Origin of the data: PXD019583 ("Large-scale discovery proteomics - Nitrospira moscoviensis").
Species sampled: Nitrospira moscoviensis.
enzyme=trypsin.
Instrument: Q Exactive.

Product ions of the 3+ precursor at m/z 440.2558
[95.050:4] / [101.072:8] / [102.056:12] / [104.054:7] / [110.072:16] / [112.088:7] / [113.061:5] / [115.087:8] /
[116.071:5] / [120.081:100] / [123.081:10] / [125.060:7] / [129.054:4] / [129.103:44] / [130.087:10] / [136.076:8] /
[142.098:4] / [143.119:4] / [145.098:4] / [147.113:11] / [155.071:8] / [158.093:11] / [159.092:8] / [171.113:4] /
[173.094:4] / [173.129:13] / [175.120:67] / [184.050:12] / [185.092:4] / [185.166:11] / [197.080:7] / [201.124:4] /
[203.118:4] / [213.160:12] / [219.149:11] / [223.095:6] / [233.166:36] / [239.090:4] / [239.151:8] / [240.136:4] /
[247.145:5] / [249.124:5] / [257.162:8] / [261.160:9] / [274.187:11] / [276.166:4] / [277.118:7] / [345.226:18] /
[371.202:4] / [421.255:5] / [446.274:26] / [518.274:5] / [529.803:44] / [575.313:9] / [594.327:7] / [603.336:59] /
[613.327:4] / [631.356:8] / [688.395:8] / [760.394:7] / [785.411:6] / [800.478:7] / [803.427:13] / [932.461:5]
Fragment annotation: 175.120: y1, 274.187: y2, 345.226: y3, 446.274: y4, 575.313: y5, 688.395: y6, 803.427: y7, 529.803: y9²⁺, 603.336: y10²⁺, 261.160: b2, 631.356: b5, 158.093: y1-NH3, 257.162: y2-NH3, 785.411: y7-H2O, 594.327: y10-H2O²⁺, 233.166: a2, 143.119: int(AV-CO), 145.098: int(TA-CO), 171.113: int(AV), 173.094: int(TA), 219.149: int(FV-CO), 247.145: int(FV), 371.202: int(VRD), 518.274: int(FVRD), 102.056: imm. E, 112.088: imm. R-NH3, 120.081: imm. F
Hits:
- IFVRDLETAVR [99%]
Calculated monoisotopic mass: 1317.7405 Da
Error: +3.9 ppm
Share of listed intensity explained: 62%
Measured neutral mass: 1317.746 Da
Residues the ladder does not order: V3-R4